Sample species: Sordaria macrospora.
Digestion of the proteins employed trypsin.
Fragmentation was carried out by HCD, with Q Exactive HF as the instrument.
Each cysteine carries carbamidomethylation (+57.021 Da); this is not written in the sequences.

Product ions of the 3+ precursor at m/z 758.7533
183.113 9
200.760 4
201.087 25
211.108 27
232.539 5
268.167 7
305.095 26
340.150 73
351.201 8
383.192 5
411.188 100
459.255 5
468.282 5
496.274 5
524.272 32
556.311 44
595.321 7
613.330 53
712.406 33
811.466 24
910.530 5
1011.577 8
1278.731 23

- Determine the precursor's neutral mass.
  By the relation M = (m/z − 1.00728) × 3, M is 2273.238 Da.

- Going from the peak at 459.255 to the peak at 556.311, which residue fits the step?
  The distance between the peaks is 97.056, which fits the residue mass of proline (P), 97.053.

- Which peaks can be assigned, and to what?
  183.11  a2
201.09  EA internal
211.11  b2
268.17  PGL internal
340.15  b3
351.20  VGPP internal
383.19  a4
411.19  b4
459.26  y5
468.28  PGLTV internal
496.27  a5
524.27  b5
556.31  y6
595.32  y7-18
613.33  y7
712.41  y8
811.47  y9
910.53  y10
1011.58  y11
1278.73  y14

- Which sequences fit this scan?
  (pyro)-QVEAIISGSQPGLTVVVGPPGTGK 99%

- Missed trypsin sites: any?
  None.

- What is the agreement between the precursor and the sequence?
  The m/z calculates to 758.7495, so the error is +5.0 ppm.

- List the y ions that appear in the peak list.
  y5, y6, y7, y8, y9, y10, y11 and y14.